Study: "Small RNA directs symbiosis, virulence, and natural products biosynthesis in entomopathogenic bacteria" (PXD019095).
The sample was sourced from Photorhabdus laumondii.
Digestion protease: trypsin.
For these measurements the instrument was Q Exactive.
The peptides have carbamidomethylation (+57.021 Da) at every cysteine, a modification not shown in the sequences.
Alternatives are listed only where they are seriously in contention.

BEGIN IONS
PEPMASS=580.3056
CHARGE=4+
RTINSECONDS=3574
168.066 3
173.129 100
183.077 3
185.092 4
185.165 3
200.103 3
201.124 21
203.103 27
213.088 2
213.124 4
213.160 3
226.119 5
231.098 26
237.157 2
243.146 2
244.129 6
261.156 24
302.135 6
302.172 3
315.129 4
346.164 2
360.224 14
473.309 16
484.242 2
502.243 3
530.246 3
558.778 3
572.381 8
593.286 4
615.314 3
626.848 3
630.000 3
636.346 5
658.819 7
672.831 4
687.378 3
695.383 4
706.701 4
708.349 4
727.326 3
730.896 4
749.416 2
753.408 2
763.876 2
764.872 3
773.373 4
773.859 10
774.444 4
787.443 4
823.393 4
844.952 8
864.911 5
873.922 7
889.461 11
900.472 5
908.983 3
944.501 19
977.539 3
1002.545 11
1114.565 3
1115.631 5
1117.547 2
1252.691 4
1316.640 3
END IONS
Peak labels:
261.16,y2 +NK
360.22,y3 +V
473.31,y4 +L
237.16,y4++
572.38,y5 +V
774.44,y7 +SD
889.46,y8 +D
1002.55,y9 +L
1115.63,y10 +I
1252.69,y11 +H
626.85,y11++
695.38,y12++ +H
730.90,y13++ +A
787.44,y14++ +I
844.95,y15++ +D
908.98,y16++ +Q
944.50,y17++ +A
630.00,y17+++
706.70,y19+++ +TE
201.12,b2 +SL
302.17,b3 +T
873.92,b16++
243.15,y2-H2O
244.13,y2-NH3
900.47,y16-NH3++
484.24,b5-H2O
727.33,b7-H2O
593.29,b11-H2O++
763.88,b14-H2O++
864.91,b16-H2O++
173.13,a2
185.17,int. VL-CO
200.10,int. AQ
203.10,int. TE-CO
213.09,int. TE-H2O
213.16,int. VL
231.10,int. TE
302.14,int. TEA
315.13,int. AQD
346.16,int. AHH
Candidate: SLTEAQDIAHHILDSDVLVNK
Estimated confidence: 0.99
Not ruled out: n/a
Mods: none
Calculated mass: 2317.1914 Da
Precursor mass error: +0.8 ppm
Source protein: S-ribosylhomocysteine lyase (luxS, Q8KM01)
Protein's organism: Photorhabdus laumondii
Observed mass: 2317.193 Da
Termini: one end was not made by the enzyme
Residues whose order the peaks leave open: S1-L2, S15-D16, N20-K21